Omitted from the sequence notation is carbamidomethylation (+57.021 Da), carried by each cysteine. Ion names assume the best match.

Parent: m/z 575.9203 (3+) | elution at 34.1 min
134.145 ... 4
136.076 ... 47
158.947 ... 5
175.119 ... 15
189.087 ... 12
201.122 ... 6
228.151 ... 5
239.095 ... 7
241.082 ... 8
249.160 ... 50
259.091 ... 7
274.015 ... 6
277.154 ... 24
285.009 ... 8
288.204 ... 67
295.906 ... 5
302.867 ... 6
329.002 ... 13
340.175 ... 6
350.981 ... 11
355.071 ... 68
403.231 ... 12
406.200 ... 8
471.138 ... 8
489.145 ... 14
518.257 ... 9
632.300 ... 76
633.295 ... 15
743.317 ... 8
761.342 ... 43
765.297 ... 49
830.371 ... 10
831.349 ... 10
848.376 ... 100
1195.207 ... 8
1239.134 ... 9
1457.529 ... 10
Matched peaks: imm(Y) = 136.08 | y1+ = 175.12 | internal-IS = 201.12 | internal-EE-H2O = 241.08 | a2+ = 249.16 | internal-EE = 259.09 | b2+ = 277.15 | y2+ = 288.20 | y3+ = 403.23 | b3+ = 406.20 | internal-EEDD = 489.15 | y4+ = 518.26 | y5+ = 632.30 | y6+ = 761.34 | b6+ = 765.30 | y7-H2O+ = 830.37 | y7-NH3+ = 831.35 | y7+ = 848.38
Peptide call: YLEEDDISENDDLR
Assignment confidence: 0.99
Elemental formula: C71H108N18O32; Calculated monoisotopic mass: 1724.7377 Da; From protein: Storkhead-box protein 1 (STOX1, Q6ZVD7); Location: 736-749; Protein's organism: Homo sapiens; Residues whose order the peaks leave open: Y1-L2, E4-D6

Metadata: The sample originates from Homo sapiens. Acquired with HCD fragmentation.